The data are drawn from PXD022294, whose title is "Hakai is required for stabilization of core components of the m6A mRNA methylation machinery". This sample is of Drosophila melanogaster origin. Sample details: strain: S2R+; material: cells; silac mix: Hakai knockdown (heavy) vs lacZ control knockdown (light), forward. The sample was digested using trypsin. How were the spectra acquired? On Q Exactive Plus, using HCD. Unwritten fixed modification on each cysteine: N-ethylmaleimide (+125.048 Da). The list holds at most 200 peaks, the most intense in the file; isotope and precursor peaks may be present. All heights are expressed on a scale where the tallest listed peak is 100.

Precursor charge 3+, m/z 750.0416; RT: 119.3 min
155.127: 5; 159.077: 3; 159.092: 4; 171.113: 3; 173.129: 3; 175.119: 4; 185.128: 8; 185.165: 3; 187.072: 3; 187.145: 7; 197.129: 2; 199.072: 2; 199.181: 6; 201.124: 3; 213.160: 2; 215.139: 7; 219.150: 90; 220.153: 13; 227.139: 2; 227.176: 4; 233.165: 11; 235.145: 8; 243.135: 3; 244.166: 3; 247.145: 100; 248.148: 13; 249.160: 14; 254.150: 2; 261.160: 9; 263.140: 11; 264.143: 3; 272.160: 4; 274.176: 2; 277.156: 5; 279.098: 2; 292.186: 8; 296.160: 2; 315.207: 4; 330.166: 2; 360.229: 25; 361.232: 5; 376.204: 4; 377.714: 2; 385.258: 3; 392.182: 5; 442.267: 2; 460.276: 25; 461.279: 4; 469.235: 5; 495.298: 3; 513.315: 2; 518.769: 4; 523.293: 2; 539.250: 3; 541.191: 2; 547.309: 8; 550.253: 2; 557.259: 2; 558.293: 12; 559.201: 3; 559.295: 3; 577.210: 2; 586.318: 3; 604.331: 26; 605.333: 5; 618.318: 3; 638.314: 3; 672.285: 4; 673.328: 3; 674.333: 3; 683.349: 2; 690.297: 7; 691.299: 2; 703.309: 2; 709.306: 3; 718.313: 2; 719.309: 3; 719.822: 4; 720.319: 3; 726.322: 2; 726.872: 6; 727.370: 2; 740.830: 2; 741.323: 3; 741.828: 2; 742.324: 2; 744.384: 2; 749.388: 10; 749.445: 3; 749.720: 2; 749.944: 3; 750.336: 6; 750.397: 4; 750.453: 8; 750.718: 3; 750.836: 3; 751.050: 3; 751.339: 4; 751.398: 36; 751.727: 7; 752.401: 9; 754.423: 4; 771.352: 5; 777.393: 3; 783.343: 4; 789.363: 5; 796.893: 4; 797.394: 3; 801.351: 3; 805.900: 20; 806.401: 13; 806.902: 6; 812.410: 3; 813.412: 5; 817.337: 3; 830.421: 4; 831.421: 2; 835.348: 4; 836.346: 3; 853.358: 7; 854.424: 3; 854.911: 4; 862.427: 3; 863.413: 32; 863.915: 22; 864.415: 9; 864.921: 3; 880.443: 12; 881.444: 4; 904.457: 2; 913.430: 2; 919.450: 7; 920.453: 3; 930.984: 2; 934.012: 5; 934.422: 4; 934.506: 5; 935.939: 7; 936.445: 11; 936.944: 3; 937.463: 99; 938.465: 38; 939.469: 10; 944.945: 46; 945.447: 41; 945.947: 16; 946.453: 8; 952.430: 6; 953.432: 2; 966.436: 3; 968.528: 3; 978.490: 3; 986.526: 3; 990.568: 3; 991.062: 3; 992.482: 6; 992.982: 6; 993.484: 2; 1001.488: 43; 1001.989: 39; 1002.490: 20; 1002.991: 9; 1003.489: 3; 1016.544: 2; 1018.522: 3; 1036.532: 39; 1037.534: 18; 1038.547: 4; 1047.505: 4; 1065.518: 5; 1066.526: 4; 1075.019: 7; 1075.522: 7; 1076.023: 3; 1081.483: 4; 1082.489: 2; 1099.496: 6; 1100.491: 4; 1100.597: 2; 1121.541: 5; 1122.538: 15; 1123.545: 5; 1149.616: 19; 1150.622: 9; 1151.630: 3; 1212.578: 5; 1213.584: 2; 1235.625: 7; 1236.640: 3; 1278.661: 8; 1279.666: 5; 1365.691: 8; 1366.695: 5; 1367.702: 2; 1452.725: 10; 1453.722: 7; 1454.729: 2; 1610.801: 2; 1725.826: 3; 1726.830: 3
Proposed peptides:
1. VFLYDGTSSELVGEFGSPAHK[+8.0142] [0.99]
Modified residues: a heavy SILAC label on K21; Formula: C96[13C]6H150N22[15N]2O33; Calculated mass: 2247.0939 Da; Mass error: +4.0 ppm; Intensity explained: 73%; Bonds covered: 19 of 20; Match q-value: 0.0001; Precursor neutral mass: 2247.103 Da; Order not fixed by the main ion series: P18-A19
Peak labels: 247.145 b2, 937.463 y9, 219.150 a2, 944.945 y18 2+, 1001.488 y19 2+, 945.447 y18 2+ 13C, 1036.532 y10, 1001.989 y19 2+ 13C, 938.465 y9 13C, 863.413 y17 2+, 604.331 y6, 460.276 y4, 360.229 b3, 863.915 y17 2+ 13C, 805.900 y16 2+, 1002.490 y19 2+ 13C2, 1149.616 y11, 1037.534 y10 13C, 945.947 y18 2+ 13C2, 249.160 int(LY-CO), 220.153 a2 13C, 806.401 y16 2+ 13C, 248.148 b2 13C, 880.443 y8, 233.165 int(FL-CO), 936.445 y18-H2O 2+ 13C, 1452.725 y14, 939.469 y9 13C2, 261.160 int(FL), 1150.622 y11 13C, 864.415 y17 2+ 13C2, 1002.991 y19 2+ 13C3, 547.309 y5, 1365.691 y13, 292.186 y2, 946.453 y18 2+ 13C3, 1278.661 y12, 1075.019 y20 2+, 935.939 y18-H2O 2+, 1075.522 y20 2+ 13C, 1453.722 y14 13C, 215.139 int(EL-CO), 919.450 y9-H2O, 992.982 y19-H2O 2+ 13C, 806.902 y16 2+ 13C2, 726.872 y14 2+, 992.482 y19-H2O 2+, 1099.496 b10, 1366.695 y13 13C, 277.156 int(LY), 361.232 b3 13C, 605.333 y6 13C, 155.127 y1, 469.235 y9 2+, 392.182 int(LYD), 1212.578 b11, 1279.666 y12 13C, 1038.547 y10 13C2, 1081.483 b10-H2O, 881.444 y8 13C, 518.769 y10 2+, 461.279 y4 13C, 1100.491 b10 13C, 376.204 y7 2+, 796.893 y16-H2O 2+, 1047.505 b20 2+, 539.250 int(FLYD), 185.165 int(LV-CO), 777.393 y15 2+, 797.394 y16-H2O 2+ 13C, 1151.630 y11 13C2, 864.921 y17 2+ 13C3, 920.453 y9-H2O 13C, 495.298 a4, 1726.830 y17 13C, 936.944 y18-H2O 2+ 13C2, 159.077 int(GT), 586.318 y6-H2O, 1018.522 y10-H2O, 187.072 int(GE), 1725.826 y17, 1076.023 y20 2+ 13C2, 243.135 int(EL), 638.314 b5, 862.427 y8-H2O, 1454.729 y14 13C2, 993.484 y19-H2O 2+ 13C2, 683.349 y13 2+, 213.160 int(LV), 279.098 int(YD), 1213.584 b11 13C, 1082.489 b10-H2O 13C, 523.293 b4, 274.176 y2-H2O, 330.166 int(SEL), 1367.702 y13 13C2, 1610.801 y16, 727.370 y14 2+ 13C, 442.267 y4-H2O